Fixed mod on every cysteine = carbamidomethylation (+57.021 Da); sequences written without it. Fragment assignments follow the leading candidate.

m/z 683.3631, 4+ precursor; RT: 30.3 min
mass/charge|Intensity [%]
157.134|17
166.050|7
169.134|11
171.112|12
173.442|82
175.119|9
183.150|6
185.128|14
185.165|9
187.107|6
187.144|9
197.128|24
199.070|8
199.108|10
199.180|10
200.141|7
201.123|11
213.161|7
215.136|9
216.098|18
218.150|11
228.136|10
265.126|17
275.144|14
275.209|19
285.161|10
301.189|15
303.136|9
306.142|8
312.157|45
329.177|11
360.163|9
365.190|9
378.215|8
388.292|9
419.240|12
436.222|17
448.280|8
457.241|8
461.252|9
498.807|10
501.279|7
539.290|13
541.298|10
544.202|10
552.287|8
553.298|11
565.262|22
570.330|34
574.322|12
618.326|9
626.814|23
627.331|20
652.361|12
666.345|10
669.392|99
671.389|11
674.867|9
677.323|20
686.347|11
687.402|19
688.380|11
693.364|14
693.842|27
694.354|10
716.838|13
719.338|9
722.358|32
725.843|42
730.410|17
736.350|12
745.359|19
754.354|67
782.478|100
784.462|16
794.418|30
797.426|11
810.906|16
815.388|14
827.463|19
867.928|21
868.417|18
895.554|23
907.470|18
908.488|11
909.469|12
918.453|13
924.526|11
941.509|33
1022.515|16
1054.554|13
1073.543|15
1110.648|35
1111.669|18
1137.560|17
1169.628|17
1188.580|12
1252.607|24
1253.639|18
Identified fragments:
171.112: GL internal
185.165: LV-CO internal
199.108: PT internal
200.141: y2-H2O
201.123: y2-NH3
213.161: LV internal
216.098: TGG internal
218.150: y2
228.136: GGL internal
301.189: y3-CH4SO
365.190: y3
436.222: y4
448.280: b8++
457.241: b4
498.807: b9++
553.298: b5-NH3
565.262: y5
570.330: b5
652.361: b6-NH3
669.392: b6
677.323: y12++
693.364: y6
693.842: y13-CH4SO++
716.838: y13-H2O++
722.358: y14-CH4SO++
725.843: y13++
730.410: y7-CH4SO
745.359: y14-H2O++
754.354: y14++
782.478: b7
794.418: y7
810.906: y15++
867.928: y17++
895.554: b8
918.453: y18++
1022.515: y9
1073.543: y10-CH4SO
1110.648: b11
1137.560: y10
1188.580: y11-CH4SO
Interpretation: KNVDLVILTGGLGPTDDDITKEAM[Oxidation]AK
Confidence: confident
Modifications: oxidation on M24; Molecular formula: C117H200N30O42S; Calculated monoisotopic mass: 2729.4157 Da; Precursor error: +2.8 ppm; Matched intensity: 51%; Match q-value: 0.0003; Protein's organism: Fusobacterium nucleatum

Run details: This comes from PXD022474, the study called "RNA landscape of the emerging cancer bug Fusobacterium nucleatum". In terms of species, the sample is from Fusobacterium nucleatum subsp. nucleatum ATCC 23726. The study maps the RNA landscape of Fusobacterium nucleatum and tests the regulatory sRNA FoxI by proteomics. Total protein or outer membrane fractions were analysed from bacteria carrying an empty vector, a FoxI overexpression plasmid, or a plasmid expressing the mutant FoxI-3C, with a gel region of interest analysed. Conditions of this sample: strain: ATCC 23726. Enzyme: trypsin. MS2 spectra: HCD, acquired on Orbitrap Fusion.